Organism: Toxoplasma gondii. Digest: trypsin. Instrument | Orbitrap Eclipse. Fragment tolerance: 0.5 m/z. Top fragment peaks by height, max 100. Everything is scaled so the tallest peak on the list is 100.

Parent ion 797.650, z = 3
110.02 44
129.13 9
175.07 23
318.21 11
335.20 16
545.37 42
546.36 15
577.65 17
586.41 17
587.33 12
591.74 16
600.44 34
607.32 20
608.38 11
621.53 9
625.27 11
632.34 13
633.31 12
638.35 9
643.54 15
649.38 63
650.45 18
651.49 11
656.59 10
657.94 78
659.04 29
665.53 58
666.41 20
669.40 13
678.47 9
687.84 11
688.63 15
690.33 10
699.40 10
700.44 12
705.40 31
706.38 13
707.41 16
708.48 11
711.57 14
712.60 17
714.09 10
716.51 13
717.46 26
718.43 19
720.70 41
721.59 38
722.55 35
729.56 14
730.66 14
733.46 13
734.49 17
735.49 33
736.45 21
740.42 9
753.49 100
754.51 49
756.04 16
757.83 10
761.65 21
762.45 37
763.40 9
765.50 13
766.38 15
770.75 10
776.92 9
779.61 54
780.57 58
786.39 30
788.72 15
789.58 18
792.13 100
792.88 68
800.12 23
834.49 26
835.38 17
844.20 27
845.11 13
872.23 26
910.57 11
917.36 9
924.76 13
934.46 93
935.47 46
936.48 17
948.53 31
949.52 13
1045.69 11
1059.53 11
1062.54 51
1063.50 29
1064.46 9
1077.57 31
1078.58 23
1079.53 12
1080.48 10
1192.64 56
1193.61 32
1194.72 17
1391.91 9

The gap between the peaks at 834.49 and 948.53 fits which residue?
The gap is 114.04, which matches asparagine (N), residue mass 114.04.

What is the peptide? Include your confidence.
RC[Carbamidomethyl]GC[Carbamidomethyl]DLGDQHDENEC[Carbamidomethyl]PIC[Carbamidomethyl]R 0.99

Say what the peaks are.
immonium H	110.02
a1	129.13
y2-NH3	318.21
y2	335.20
y4	545.37
y4 13C	546.36
b10^2+	600.44
b5-NH3	632.34
b5	649.38
b5 13C	650.45
b11^2+	657.94
y10^2+	665.53
y5	705.40
y5 13C	706.38
y11^2+	729.56
b6	762.45
b6 13C	763.40
b13^2+	779.61
precursor-H2O^3+	792.13
y6	834.49
y6 13C	835.38
b14^2+	844.20
y14^2+	872.23
b8	934.46
b8 13C	935.47
y7	948.53
y7 13C	949.52
y8-H2O	1059.53
b9	1062.54
b9 13C	1063.50
y8	1077.57
y8 13C	1078.58
y9	1192.64
y9 13C	1193.61

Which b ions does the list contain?
b5, b6, b8, b9, b10, b11, b13 and b14.

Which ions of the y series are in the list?
y2, y4, y5, y6, y7, y8, y9, y10, y11 and y14.

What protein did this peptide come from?
GAP45 (TGME49_223940, S8GEQ1), residues 216 to 234.